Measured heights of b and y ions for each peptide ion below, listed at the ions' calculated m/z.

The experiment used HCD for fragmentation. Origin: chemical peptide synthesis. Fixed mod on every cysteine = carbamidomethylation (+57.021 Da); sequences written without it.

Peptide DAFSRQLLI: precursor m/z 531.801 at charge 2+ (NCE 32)
132.1019	32	y1
187.0713	18	b2
245.1860	22	y2
334.1397	3	b3
353.1694	12	b6²⁺
409.7114	7	b7²⁺
421.1718	1	b4
438.7687	1	y7²⁺
466.2534	1	b8²⁺
577.2729	10	b5
642.4297	5	y5
705.3315	52	b6
729.4617	34	y6
818.4155	100	b7
876.5302	34	y7
931.4996	46	b8

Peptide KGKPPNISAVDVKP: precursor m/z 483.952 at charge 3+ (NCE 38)
116.0706	100	y1
186.1237	8	b2
244.1656	18	y2
311.6872	3	b6²⁺
314.2187	10	b3
343.2340	6	y3
368.2292	3	b7²⁺
411.2714	4	b4
411.7452	3	b8²⁺
447.2638	10	b9²⁺
458.2609	2	y4
496.7980	3	b10²⁺
554.3115	13	b11²⁺
557.3293	2	y5
622.3671	8	b6
628.3665	1	y6
661.3774	2	y13²⁺
715.3985	3	y7
735.4512	8	b7
822.4832	3	b8
893.5203	8	b9
992.5887	2	b10
1107.6157	13	b11
1206.6841	1	b12

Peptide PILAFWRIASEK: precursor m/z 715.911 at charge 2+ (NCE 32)
147.1128	18	y1
211.1441	100	b2
276.1554	6	y2
324.2282	39	b3
363.1874	18	y3
395.2653	21	b4
434.2245	8	y4
442.7607	2	b7²⁺
499.3027	2	b8²⁺
518.7823	3	y8²⁺
534.8213	1	b9²⁺
542.3337	5	b5
547.3086	6	y5
554.3009	5	y9²⁺
578.3373	1	b10²⁺
610.8430	45	y10²⁺
642.8586	2	b11²⁺
667.3850	16	y11²⁺
703.4097	12	y6
728.4130	2	b6
884.5141	8	b7
889.4890	30	y7
997.5982	4	b8
1036.5575	48	y8
1068.6353	13	b9
1107.5946	74	y9
1155.6674	7	b10
1220.6786	99	y10
1284.7100	12	b11
1333.7627	12	y11

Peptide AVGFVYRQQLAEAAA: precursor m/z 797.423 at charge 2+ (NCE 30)
161.0921	71	y2
171.1128	83	b2
228.1343	57	b3
232.1292	31	y3
361.1718	11	y4
375.2027	88	b4
432.2089	8	y5
474.2711	40	b5
525.2800	82	b9²⁺
581.8220	100	b10²⁺
617.3406	64	b11²⁺
637.3344	11	b6
673.3515	20	y7
681.8619	77	b12²⁺
717.3804	18	b13²⁺
793.4355	37	b7
921.4941	31	b8
957.5112	20	y9
1049.5527	93	b9
1120.5746	55	y10
1162.6367	92	b10
1219.6429	38	y11
1233.6738	90	b11
1362.7164	67	b12
1423.7328	24	y13
1433.7535	17	b13

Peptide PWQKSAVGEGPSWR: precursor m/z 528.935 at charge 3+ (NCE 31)
175.1190	21	y1
273.1452	29	y4²⁺
284.1393	27	b2
301.6559	20	y5²⁺
349.6847	9	b6²⁺
361.1983	10	y2
399.2189	16	b7²⁺
412.1979	19	b3
448.2303	20	y3
492.2509	7	b9²⁺
520.7616	13	b10²⁺
523.2567	23	y10²⁺
540.2929	8	b4
545.2831	55	y4
587.3042	23	y11²⁺
602.3045	97	y5
627.3250	7	b5
651.3335	27	y12²⁺
698.3621	16	b6
731.3471	23	y6
744.3731	40	y13²⁺
788.3686	100	y7
797.4304	6	b7
854.4519	4	b8
887.4370	15	y8
958.4741	9	y9
1045.5061	14	y10
1173.6011	4	y11

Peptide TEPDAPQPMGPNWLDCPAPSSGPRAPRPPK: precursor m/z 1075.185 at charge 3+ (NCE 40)
147.1128	3	y1
171.1128	2	y3²⁺
231.0975	15	b2
244.1656	12	y2
341.2183	21	y3
514.2144	4	b5
531.8120	3	y10²⁺
594.3722	12	y5
623.8544	8	y12²⁺
665.4093	8	y6
707.8993	20	y14²⁺
787.9146	100	y15²⁺
845.4281	14	y16²⁺
901.9702	16	y17²⁺
995.0098	7	y18²⁺
1100.5576	12	y20²⁺
1129.0684	20	y21²⁺
1194.5886	4	y22²⁺
1243.1150	29	y23²⁺
1355.6707	12	y25²⁺
1414.7914	3	y14
1574.8220	7	y15

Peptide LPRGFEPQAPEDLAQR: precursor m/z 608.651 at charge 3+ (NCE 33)
175.1190	16	y1
211.1441	7	b2
303.1775	5	y2
350.6925	4	b6²⁺
374.2146	8	y3
399.2189	9	b7²⁺
414.7141	58	y7²⁺
450.2327	5	y8²⁺
463.2481	14	b8²⁺
487.2987	16	y4
498.7667	11	b9²⁺
562.7884	5	y10²⁺
602.3256	20	y5
700.3777	55	b6
731.3682	26	y6
828.4210	100	y7
899.4581	24	y8
925.4890	10	b8
996.5261	19	b9

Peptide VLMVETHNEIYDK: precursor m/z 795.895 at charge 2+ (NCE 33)
147.1128	35	y1
213.1598	100	b2
262.1397	37	y2
344.2002	37	b3
425.2031	31	y3
443.2686	4	b4
510.2433	6	y8²⁺
538.2871	11	y4
572.3112	6	b5
574.7646	8	y9²⁺
624.2988	19	y10²⁺
667.3297	10	y5
689.8190	46	y11²⁺
746.3610	16	y12²⁺
781.3727	21	y6
810.4178	4	b7
918.4316	21	y7
1019.4792	29	y8
1053.5034	20	b9
1148.5219	43	y9
1166.5874	14	b10
1247.5902	27	y10
1329.6508	7	b11
1378.6307	29	y11
1444.6777	4	b12